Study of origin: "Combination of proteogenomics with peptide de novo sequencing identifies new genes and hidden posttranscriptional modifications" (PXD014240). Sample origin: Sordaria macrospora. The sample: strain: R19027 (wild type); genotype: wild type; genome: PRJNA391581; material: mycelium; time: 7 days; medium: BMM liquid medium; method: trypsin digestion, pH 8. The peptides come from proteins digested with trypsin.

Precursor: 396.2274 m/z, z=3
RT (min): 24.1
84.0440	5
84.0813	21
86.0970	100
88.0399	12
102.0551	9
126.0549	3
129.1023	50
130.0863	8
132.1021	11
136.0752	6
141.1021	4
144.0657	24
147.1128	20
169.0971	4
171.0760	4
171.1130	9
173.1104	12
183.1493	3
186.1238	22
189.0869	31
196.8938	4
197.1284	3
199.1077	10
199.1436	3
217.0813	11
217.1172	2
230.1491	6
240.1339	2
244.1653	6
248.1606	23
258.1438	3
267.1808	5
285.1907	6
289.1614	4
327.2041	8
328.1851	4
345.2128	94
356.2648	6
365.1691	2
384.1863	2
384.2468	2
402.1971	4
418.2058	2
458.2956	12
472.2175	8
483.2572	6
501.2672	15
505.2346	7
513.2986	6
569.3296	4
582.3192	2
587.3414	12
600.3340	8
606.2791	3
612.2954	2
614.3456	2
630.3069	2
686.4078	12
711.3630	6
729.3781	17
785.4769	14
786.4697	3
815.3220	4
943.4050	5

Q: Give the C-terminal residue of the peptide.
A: Lysine, K.

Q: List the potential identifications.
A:
  DTGKVVEIPTK: 0.99

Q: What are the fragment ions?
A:
m/z 147.1128: y1
m/z 248.1606: y2
m/z 345.2128: y3
m/z 173.1104: y3++
m/z 458.2956: y4
m/z 587.3414: y5
m/z 686.4078: y6
m/z 785.4769: y7
m/z 217.0813: b2
m/z 402.1971: b4
m/z 501.2672: b5
m/z 600.3340: b6
m/z 729.3781: b7
m/z 129.1023: y1-H2O
m/z 130.0863: y1-NH3
m/z 230.1491: y2-H2O
m/z 327.2041: y3-H2O
m/z 328.1851: y3-NH3
m/z 569.3296: y5-H2O
m/z 384.1863: b4-H2O
m/z 483.2572: b5-H2O
m/z 582.3192: b6-H2O
m/z 711.3630: b7-H2O
m/z 88.0399: a1
m/z 189.0869: a2
m/z 171.1130: internal-PT-CO
m/z 186.1238: internal-GK
m/z 199.1077: internal-PT
m/z 199.1436: internal-VV
m/z 285.1907: internal-GKV
m/z 84.0440: imm. E-H2O
m/z 84.0813: imm. K-NH3
m/z 86.0970: imm. L/I
m/z 102.0551: imm. E

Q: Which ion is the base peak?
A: The ion imm. L/I accounts for m/z 86.0970: the immonium ion of leucine or isoleucine.

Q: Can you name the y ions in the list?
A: y1, y2, y3, y4, y5, y6 and y7.

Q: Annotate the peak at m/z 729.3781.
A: The peak at m/z 729.3781 comes from b7, that is, the first 7 residues (DTGKVVE), charge 1+.

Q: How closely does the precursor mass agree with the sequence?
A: Calc. m/z 396.2274, error -0.1 ppm.